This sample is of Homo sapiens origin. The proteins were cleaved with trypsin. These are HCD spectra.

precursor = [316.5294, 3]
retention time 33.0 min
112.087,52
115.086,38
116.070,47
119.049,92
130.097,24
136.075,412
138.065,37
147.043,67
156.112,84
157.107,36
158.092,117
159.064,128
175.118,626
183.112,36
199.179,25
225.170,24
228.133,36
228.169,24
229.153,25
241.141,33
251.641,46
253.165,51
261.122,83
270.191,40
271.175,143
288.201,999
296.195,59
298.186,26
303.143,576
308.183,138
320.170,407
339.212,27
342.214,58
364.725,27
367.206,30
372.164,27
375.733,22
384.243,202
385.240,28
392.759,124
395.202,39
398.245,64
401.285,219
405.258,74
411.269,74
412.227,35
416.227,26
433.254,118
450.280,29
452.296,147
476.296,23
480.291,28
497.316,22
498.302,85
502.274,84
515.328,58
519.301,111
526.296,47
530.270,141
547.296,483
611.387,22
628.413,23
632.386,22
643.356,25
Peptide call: YRLNILR 0.99
Modifications: none; Molecular formula: C43H74N14O10; Calculated mass: 946.5712 Da; Mass error: -5.1 ppm; Backbone bonds with an ion: 6 of 6; Protein's organism: Homo sapiens; Stretches of unproven order: none
Peak identities:
288.20: y(2)
175.12: y(1)
303.14: b(2)-17
547.30: b(4)
136.08: imm Y
320.17: b(2)
401.29: y(3)
384.24: y(6)-17^2
271.18: y(2)-17
530.27: b(4)-17
392.76: y(6)^2
433.25: b(3)
158.09: y(1)-17
519.30: a(4)
498.30: y(4)-17
405.26: a(3)
515.33: y(4)
112.09: imm R-17
270.19: y(2)-18
157.11: y(1)-18
228.13: int. LN
416.23: b(3)-17
643.36: b(5)-17
628.41: y(5)
497.32: y(4)-18
611.39: y(5)-17